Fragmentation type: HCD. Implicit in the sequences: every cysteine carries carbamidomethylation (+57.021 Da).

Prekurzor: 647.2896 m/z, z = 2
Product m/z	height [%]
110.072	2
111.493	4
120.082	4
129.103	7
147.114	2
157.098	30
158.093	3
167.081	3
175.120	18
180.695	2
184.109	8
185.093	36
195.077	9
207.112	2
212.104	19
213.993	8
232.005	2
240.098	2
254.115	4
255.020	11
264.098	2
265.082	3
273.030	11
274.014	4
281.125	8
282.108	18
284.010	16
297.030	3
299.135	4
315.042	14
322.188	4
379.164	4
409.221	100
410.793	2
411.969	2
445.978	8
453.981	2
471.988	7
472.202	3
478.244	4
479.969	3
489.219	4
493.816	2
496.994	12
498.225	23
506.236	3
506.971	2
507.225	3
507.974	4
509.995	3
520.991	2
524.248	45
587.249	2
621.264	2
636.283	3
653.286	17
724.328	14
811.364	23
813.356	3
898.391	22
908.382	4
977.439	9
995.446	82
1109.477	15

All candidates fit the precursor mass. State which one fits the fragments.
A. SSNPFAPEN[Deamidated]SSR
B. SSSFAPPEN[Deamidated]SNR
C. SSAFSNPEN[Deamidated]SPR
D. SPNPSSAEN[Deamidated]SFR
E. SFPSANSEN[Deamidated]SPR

The answer is SPNPSSAEN[Deamidated]SFR, option D. b and y ions matched: 1 for A, 1 for B, 1 for C, 13 for D and 1 for E.

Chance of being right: 99%
Ion assignments: 120.082 -> immonium F, 157.098 -> a2, 158.093 -> y1-17, 167.081 -> b2-18, 175.120 -> y1, 184.109 -> int PN-28, 185.093 -> b2, 212.104 -> int PN, 281.125 -> b3-18, 282.108 -> b3-17, 299.135 -> b3, 322.188 -> y2, 379.164 -> b4-17, 409.221 -> y3, 472.202 -> int PSSAE, 489.219 -> y9-18^2+, 498.225 -> y9^2+, 506.236 -> y4-18, 507.225 -> y4-17, 524.248 -> y4, 653.286 -> y5, 724.328 -> y6, 811.364 -> y7, 898.391 -> y8, 977.439 -> y9-18, 995.446 -> y9, 1109.477 -> y10